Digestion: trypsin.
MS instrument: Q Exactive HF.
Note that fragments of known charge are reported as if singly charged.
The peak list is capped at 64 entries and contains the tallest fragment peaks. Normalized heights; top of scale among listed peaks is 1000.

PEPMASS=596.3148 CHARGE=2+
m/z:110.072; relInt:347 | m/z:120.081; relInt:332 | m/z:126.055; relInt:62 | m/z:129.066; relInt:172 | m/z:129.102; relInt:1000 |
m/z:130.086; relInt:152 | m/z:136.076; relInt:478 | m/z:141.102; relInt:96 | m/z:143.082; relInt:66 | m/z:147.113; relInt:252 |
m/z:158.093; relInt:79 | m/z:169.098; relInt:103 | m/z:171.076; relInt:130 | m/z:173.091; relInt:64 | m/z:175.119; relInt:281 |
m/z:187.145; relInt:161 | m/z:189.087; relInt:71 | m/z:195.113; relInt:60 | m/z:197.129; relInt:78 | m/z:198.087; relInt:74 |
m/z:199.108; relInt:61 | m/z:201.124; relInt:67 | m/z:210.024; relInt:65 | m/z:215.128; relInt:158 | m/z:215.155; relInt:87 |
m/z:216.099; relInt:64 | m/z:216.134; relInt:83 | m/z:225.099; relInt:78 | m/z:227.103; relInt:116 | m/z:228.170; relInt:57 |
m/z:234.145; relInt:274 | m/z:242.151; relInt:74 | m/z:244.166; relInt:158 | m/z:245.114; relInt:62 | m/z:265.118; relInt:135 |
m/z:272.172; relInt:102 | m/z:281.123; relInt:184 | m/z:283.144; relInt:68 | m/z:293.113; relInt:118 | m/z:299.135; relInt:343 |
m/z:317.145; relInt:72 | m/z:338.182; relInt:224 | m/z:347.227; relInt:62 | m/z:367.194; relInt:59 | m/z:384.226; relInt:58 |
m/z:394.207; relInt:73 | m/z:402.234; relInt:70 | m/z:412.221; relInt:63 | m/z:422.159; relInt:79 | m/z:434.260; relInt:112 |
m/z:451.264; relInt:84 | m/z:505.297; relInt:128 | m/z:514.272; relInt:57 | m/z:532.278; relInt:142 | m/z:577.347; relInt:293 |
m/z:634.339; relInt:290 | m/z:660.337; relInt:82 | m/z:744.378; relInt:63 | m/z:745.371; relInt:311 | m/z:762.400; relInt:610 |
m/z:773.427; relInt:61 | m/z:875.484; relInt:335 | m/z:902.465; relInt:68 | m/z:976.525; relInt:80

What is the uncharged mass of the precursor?
1190.615 Da. Working: subtract the proton mass 1.00728 from the m/z, then multiply by 2.

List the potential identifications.
  AGSTIQEASISK, 0.99

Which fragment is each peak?
mz,ion
129.066,b2
129.102,y1-H2O
130.086,y1-NH3
147.113,y1
198.087,b3-H2O
216.099,b3
216.134,y2-H2O
234.145,y2
299.135,b4-H2O
317.145,b4
347.227,y3
412.221,b5-H2O
434.260,y4
505.297,y5
532.278,y10 2+
634.339,y6
744.378,y7-H2O
745.371,y7-NH3
762.400,y7
875.484,y8
976.525,y9

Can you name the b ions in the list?
b2, b3 and b4.